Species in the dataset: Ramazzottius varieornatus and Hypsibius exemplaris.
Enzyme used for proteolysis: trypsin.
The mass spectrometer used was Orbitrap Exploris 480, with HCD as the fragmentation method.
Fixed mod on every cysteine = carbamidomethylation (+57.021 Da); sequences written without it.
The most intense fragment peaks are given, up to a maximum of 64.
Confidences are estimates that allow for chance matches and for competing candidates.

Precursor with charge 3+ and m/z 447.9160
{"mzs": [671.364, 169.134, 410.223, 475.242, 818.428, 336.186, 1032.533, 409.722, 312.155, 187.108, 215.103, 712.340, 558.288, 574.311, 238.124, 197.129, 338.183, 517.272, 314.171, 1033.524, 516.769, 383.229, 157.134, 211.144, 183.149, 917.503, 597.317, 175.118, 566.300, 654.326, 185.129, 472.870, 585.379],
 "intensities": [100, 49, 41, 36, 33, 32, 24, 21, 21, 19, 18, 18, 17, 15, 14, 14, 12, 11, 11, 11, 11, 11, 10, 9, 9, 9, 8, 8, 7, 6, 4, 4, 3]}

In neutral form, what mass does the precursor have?
1340.726 Da, obtained as 3 × (m/z − 1.00728).

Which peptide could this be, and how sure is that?
LPVDVFPVHYR
Estimated probability: 99%
Next best: nothing close

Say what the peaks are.
175.12 (y1), 338.18 (y2), 475.24 (y3), 238.12 (y3^2), 574.31 (y4), 336.19 (y5^2), 818.43 (y6), 409.72 (y6^2), 917.50 (y7), 1032.53 (y8), 516.77 (y8^2), 566.30 (y9^2), 410.22 (y10^3), 211.14 (b2), 671.36 (b6), 654.33 (y5-NH3), 183.15 (a2), 169.13 (int. PV-CO), 187.11 (int. VD-CO), 197.13 (int. PV), 215.10 (int. VD), 312.16 (int. PVD), 314.17 (int. VDV), 517.27 (y8^2 iso1)